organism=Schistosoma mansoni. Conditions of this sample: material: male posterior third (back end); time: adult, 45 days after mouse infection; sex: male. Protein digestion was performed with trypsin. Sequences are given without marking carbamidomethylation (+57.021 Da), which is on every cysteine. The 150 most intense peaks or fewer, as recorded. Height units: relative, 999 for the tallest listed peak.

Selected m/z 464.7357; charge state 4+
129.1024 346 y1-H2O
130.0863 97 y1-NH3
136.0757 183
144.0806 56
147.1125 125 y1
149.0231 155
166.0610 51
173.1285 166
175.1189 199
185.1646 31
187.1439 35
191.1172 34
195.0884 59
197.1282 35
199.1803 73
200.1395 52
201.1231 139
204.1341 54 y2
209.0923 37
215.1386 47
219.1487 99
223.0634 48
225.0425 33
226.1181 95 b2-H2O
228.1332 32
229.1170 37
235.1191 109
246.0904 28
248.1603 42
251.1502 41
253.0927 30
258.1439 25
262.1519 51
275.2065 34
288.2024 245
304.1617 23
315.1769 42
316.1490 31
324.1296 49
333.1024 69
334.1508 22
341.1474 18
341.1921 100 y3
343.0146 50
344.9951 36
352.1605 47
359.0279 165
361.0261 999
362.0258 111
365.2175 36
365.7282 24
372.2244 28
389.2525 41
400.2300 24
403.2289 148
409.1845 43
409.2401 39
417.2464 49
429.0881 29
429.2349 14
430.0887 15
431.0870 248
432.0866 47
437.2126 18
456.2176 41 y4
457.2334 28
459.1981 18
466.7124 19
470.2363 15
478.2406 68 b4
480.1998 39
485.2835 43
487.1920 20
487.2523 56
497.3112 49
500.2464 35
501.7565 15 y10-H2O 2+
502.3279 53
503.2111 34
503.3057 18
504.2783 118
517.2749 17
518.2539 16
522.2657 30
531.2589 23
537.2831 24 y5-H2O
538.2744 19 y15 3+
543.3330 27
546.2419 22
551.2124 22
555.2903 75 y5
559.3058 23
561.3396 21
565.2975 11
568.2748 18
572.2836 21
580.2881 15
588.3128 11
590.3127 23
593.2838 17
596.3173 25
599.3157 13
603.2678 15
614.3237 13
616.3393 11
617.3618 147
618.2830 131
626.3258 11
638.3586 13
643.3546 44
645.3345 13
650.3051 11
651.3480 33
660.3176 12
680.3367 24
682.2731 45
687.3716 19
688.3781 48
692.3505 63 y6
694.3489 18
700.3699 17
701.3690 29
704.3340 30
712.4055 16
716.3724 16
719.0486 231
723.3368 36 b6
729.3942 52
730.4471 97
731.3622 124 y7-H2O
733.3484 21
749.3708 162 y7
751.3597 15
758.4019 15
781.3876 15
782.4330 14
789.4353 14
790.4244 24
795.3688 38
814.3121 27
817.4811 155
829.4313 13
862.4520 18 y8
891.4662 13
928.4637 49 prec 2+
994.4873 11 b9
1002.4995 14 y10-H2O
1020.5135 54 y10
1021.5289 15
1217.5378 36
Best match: DKPHMNIGTIGHVDHGK, 90%
Modifications: none | Formula: C79H126N26O24S | Backbone bonds with an ion: 12 of 16